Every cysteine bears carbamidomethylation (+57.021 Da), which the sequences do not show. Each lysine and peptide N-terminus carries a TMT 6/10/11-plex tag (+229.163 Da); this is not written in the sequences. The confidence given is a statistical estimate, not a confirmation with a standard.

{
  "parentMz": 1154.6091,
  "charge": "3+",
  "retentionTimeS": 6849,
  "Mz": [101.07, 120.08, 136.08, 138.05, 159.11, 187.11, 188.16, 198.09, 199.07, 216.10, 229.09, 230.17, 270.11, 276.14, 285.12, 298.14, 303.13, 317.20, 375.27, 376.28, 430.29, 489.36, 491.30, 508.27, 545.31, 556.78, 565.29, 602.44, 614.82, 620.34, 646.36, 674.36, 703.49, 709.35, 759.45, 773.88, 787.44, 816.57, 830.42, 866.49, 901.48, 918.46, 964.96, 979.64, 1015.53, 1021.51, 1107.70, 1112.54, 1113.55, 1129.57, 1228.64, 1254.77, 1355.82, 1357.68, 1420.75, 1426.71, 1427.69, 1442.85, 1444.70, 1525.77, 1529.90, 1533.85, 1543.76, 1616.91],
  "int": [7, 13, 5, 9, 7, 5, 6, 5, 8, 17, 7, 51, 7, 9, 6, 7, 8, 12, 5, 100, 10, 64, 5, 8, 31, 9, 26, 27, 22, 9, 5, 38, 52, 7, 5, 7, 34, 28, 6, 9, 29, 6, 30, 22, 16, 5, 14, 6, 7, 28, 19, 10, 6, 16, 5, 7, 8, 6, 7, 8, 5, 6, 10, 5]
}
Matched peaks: 376.28 (y1 +K), 489.36 (y2 +L), 602.44 (y3 +L), 703.49 (y4 +T), 816.57 (y5 +I), 979.64 (y6 +Y), 1107.70 (y7 +Q), 1254.77 (y8 +F), 1355.82 (y9 +T), 1442.85 (y10 +S), 1616.91 (y12 +SS), 317.20 (b1 +S), 430.29 (b2 +I), 545.31 (b3 +D), 674.36 (b4 +E), 787.44 (b5 +L), 901.48 (b6 +N), 1015.53 (b7 +N), 1129.57 (b8 +N), 1228.64 (b9 +V), 1357.68 (b10 +E), 1444.70 (b11 +S), 1112.54 (b8-NH3), 1426.71 (b11-H2O), 1427.69 (b11-NH3), 1525.77 (b12-H2O), 646.36 (a4), 159.11 (SV-CO internal), 187.11 (SV internal), 198.09 (SQ-H2O internal), 216.10 (SQ internal), 229.09 (NN internal), 276.14 (FQ internal), 285.12 (SQS-H2O internal), 303.13 (SQS internal), 101.07 (imm. Q), 120.08 (imm. F), 136.08 (imm. Y), 230.17 (tag ion), 1113.55 (b8-NH3 13C)
Candidate peptides:
1. SIDELNNNVESVSQSSSSTFQYITLLK (high, 99%)
Chemical formula: C145[13C]8H247N35[15N]2O53
Calculated mass: 3460.7979 Da
Explained intensity: 77%
Measured neutral mass: 3460.805 Da
Order taken from the database: V12-S15
Another precursor seems to contribute: SQCLAEVERDELPGDLPSLAADFVEDK (3+, m/z 1154.59): 491.30 (y2), 620.34 (y3), 866.49 (y5), 918.46 (b6), 1420.75 (y11)

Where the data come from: The sample analysed here came from Canis lupus familiaris. Proteins were digested with trypsin. MS/MS acquired on Q Exactive Plus.